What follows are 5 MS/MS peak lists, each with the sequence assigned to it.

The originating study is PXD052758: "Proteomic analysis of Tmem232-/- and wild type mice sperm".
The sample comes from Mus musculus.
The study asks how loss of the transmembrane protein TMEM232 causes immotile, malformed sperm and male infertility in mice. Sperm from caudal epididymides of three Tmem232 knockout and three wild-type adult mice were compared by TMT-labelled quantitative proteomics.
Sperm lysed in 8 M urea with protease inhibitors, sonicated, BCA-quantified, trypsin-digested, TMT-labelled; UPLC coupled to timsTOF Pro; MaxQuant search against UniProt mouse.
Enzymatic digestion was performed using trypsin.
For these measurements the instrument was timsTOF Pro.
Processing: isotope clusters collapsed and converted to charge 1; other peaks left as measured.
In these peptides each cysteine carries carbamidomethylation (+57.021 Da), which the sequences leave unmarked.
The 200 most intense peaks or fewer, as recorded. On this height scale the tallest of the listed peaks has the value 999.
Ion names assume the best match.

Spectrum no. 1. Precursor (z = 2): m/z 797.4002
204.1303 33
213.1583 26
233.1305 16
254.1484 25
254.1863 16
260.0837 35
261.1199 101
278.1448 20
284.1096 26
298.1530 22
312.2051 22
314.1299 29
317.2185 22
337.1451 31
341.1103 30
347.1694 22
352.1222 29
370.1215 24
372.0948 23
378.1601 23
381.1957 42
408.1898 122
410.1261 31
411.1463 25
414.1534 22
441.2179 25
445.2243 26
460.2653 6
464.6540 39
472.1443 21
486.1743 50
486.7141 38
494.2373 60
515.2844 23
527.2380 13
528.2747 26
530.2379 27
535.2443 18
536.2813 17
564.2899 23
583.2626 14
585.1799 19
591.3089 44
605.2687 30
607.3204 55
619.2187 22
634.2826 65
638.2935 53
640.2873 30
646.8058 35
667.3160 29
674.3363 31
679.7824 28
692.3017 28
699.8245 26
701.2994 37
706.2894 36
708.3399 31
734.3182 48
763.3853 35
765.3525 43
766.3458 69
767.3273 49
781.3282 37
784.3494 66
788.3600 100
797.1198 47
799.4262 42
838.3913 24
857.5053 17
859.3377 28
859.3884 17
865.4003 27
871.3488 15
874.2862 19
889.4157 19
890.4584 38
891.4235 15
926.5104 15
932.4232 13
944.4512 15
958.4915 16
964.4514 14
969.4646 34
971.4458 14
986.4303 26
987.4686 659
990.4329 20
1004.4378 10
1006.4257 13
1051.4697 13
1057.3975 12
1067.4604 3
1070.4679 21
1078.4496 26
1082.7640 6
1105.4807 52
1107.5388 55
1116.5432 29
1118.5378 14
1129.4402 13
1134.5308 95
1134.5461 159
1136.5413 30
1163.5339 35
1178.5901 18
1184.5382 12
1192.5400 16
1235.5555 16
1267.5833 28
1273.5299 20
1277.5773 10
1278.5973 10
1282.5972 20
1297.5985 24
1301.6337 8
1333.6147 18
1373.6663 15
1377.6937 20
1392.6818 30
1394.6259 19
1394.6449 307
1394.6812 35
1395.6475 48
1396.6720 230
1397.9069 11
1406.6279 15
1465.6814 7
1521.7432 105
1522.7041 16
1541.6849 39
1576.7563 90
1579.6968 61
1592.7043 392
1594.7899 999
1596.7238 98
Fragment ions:
| m/z | ion |
|---|---|
| 204.1303 | y2 |
| 317.2185 | y3 |
| 381.1957 | y7++ |
| 408.1898 | int PYF |
| 494.2373 | y9++ |
| 528.2747 | y5-H2O |
| 536.2813 | int KPYF |
| 607.3204 | b5 |
| 634.2826 | int PYFPE |
| 640.2873 | y11-H2O++ |
| 674.3363 | y6 |
| 969.4646 | y9-H2O |
| 987.4686 | y9 |
| 1116.5432 | y10-H2O |
| 1134.5461 | y10 |
| 1277.5773 | b11 |
| 1297.5985 | y11 |
| 1394.6449 | y12 |
| 1395.6475 | y12 13C |
Suggested sequence: AKPYFPESQNDIGK, probability 99%
Mass error: +1.5 ppm

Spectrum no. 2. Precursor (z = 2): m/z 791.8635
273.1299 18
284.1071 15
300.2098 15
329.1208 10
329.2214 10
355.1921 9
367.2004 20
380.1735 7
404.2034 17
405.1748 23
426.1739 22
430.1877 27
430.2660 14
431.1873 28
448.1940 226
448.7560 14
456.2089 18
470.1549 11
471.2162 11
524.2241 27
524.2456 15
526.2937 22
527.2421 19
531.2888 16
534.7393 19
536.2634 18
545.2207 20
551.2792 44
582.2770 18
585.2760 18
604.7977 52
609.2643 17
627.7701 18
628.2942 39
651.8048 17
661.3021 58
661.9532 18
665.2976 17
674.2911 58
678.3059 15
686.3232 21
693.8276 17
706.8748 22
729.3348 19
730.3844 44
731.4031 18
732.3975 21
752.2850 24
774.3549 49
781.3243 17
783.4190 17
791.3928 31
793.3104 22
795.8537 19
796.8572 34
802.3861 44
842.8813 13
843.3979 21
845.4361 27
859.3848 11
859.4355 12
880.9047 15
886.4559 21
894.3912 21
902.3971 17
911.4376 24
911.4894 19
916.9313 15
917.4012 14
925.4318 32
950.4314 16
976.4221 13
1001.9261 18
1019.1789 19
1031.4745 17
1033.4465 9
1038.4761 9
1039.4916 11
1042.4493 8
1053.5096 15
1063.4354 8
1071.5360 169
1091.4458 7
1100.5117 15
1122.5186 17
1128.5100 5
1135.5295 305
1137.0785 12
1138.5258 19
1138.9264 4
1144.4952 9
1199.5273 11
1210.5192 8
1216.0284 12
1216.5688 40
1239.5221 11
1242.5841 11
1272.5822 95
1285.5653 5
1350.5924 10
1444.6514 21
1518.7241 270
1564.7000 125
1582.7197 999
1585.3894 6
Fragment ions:
| m/z | ion |
|---|---|
| 329.2214 | y3-H2O |
| 355.1921 | int PEK |
| 405.1748 | int GM[Oxidation]LS |
| 430.1877 | b3-H2O |
| 430.2660 | y4-CH4SO |
| 448.1940 | b3 |
| 527.2421 | b4-H2O |
| 545.2207 | b9++ |
| 551.2792 | y5 |
| 628.2942 | y11-NH3++ |
| 674.2911 | b5 |
| 781.3243 | y7 |
| 802.3861 | b6 |
| 845.4361 | y8-CH4SO |
| 917.4012 | b7 |
| 1038.4761 | y9 |
| 1135.5295 | y10 |
| 1272.5822 | y11 |
| 1582.7197 | p |
Suggested sequence: FYHPEKDDGM[Oxidation]LSK, probability 99%
Mass error: -0.6 ppm

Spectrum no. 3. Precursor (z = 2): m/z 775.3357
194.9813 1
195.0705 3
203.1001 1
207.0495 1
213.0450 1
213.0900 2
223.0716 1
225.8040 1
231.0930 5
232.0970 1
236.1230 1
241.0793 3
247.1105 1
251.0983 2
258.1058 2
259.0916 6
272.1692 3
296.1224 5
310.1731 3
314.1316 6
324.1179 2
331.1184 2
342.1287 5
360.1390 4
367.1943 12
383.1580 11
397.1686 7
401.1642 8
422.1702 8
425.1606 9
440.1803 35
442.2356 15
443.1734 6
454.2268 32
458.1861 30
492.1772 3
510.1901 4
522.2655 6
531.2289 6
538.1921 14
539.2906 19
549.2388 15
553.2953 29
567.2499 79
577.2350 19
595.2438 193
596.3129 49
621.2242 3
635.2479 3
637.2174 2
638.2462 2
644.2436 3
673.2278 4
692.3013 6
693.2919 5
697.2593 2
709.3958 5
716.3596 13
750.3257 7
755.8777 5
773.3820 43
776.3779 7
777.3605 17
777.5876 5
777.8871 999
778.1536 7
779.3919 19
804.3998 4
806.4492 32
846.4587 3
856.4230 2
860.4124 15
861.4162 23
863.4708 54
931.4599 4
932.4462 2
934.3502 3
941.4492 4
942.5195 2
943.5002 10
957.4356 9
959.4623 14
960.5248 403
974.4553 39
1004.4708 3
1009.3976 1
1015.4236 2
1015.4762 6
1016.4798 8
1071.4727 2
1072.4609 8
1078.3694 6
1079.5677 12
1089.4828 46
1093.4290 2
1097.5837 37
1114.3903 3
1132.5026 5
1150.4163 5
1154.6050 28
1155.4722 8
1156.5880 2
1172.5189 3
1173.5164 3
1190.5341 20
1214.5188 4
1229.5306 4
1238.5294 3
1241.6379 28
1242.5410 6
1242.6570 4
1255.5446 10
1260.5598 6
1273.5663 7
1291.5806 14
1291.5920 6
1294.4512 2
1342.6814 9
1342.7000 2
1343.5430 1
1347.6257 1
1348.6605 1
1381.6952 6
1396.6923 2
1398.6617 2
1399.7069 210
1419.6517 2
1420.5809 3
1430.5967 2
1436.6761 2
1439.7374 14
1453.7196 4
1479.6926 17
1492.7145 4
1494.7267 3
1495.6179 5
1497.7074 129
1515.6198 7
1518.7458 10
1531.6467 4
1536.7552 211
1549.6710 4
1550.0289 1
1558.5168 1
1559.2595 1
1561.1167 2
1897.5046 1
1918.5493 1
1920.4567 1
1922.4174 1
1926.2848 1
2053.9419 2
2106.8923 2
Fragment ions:
| m/z | ion |
|---|---|
| 231.0930 | a2 |
| 232.0970 | a2 13C |
| 241.0793 | b2-H2O |
| 259.0916 | b2 |
| 310.1731 | y2 |
| 342.1287 | b3-H2O |
| 360.1390 | b3 |
| 367.1943 | y3 |
| 443.1734 | b4-H2O |
| 454.2268 | y4 |
| 553.2953 | y5 |
| 673.2278 | b6-NH3 |
| 716.3596 | y6 |
| 773.3820 | y7 |
| 860.4124 | y8 |
| 957.4356 | y9-NH3 |
| 974.4553 | y9 |
| 1071.4727 | y10-H2O |
| 1072.4609 | y10-NH3 |
| 1089.4828 | y10 |
| 1172.5189 | y11-H2O |
| 1173.5164 | y11-NH3 |
| 1190.5341 | y11 |
| 1273.5663 | y12-H2O |
| 1291.5806 | y12 |
| 1549.6710 | p |
Suggested sequence: EETTDNSGYVSGYK, probability 90%
Mass error: -0.7 ppm

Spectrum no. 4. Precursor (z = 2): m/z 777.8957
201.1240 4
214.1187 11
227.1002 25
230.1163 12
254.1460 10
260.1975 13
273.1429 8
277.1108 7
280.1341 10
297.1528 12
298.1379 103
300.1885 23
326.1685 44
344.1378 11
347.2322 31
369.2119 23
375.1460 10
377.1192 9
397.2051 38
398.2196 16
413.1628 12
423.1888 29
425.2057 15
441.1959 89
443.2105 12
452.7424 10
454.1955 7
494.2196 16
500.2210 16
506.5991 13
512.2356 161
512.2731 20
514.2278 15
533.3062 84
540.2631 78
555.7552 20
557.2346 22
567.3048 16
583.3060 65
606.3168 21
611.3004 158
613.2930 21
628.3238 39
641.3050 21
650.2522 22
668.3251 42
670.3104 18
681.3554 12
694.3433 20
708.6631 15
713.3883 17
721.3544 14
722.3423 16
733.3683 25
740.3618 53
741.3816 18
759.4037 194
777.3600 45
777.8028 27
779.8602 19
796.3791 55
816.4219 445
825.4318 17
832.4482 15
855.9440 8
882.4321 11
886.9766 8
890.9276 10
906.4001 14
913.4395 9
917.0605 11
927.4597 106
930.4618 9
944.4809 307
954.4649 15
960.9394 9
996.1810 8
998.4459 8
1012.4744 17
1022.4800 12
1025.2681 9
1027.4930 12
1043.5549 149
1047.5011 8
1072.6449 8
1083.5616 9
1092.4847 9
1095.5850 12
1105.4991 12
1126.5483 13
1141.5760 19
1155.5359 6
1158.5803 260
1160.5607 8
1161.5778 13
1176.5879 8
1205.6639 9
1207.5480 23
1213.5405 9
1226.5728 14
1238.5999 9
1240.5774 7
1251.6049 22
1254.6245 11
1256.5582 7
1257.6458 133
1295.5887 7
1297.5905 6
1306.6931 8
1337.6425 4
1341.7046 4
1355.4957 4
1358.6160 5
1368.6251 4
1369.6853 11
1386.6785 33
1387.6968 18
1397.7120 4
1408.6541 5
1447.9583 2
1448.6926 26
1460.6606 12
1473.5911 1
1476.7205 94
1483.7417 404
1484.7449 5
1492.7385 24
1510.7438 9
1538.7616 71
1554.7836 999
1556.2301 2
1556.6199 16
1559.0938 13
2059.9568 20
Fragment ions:
| m/z | ion |
|---|---|
| 201.1240 | int SL |
| 227.1002 | int PE |
| 260.1975 | y2 |
| 280.1341 | b3-H2O |
| 298.1379 | b3 |
| 326.1685 | int PEV |
| 347.2322 | y3 |
| 369.2119 | a4 |
| 397.2051 | b4 |
| 441.1959 | int PEVD |
| 443.2105 | int EVDV |
| 494.2196 | b5-H2O |
| 512.2356 | b5 |
| 533.3062 | y4 |
| 540.2631 | int PEVDV |
| 583.3060 | a6 |
| 611.3004 | b6 |
| 613.2930 | int PEWSL |
| 668.3251 | int PEVDVQ |
| 721.3544 | b7-H2O |
| 722.3423 | b7-NH3 |
| 733.3683 | y13-H2O++ |
| 741.3816 | y6-H2O |
| 759.4037 | y6 |
| 796.3791 | b8 |
| 816.4219 | y7 |
| 927.4597 | y8-NH3 |
| 944.4809 | y8 |
| 1022.4800 | b10 |
| 1043.5549 | y9 |
| 1158.5803 | y10 |
| 1257.6458 | y11 |
| 1295.5887 | b12 |
| 1386.6785 | y12 |
| 1408.6541 | b13 |
| 1483.7417 | y13 |
| 1484.7449 | y13 13C |
| 1554.7836 | p |
Suggested sequence: APEVDVQGPEWSLK, probability 99%
Mass error: +2.7 ppm

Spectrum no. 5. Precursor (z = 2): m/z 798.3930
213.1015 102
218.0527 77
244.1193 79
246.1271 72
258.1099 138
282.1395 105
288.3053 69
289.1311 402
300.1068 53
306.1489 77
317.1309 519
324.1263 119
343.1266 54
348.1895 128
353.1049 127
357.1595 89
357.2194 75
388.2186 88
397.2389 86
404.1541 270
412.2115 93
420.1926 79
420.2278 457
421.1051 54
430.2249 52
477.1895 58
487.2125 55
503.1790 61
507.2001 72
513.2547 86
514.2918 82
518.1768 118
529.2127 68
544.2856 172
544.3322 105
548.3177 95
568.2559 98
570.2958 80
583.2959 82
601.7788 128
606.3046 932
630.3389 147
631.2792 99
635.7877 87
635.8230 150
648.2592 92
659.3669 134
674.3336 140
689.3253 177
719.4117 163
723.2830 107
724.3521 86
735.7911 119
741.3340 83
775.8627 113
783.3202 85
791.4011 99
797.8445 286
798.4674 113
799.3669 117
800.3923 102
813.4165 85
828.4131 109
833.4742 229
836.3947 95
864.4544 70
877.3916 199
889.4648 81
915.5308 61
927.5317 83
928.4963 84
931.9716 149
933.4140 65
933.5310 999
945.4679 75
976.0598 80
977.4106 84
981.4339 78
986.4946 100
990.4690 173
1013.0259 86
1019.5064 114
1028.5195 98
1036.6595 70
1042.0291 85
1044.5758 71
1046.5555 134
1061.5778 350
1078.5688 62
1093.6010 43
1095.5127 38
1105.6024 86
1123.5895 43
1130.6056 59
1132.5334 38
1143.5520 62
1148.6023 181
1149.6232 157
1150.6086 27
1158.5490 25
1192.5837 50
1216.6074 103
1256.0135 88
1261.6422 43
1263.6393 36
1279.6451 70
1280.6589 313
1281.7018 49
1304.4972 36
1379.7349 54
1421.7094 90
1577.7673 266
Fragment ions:
| m/z | ion |
|---|---|
| 289.1311 | a3 |
| 317.1309 | b3 |
| 420.2278 | y3 |
| 430.2249 | int SQTL |
| 606.3046 | y4 |
| 877.3916 | b8 |
| 933.5310 | y7 |
| 990.4690 | b9 |
| 1061.5778 | y8 |
| 1130.6056 | y9-H2O |
| 1148.6023 | y9 |
| 1158.5490 | b10-H2O |
| 1261.6422 | y10-H2O |
| 1279.6451 | y10 |
Suggested sequence: CGVMSQTLIWCLK, probability 99%
Mass error: +2.8 ppm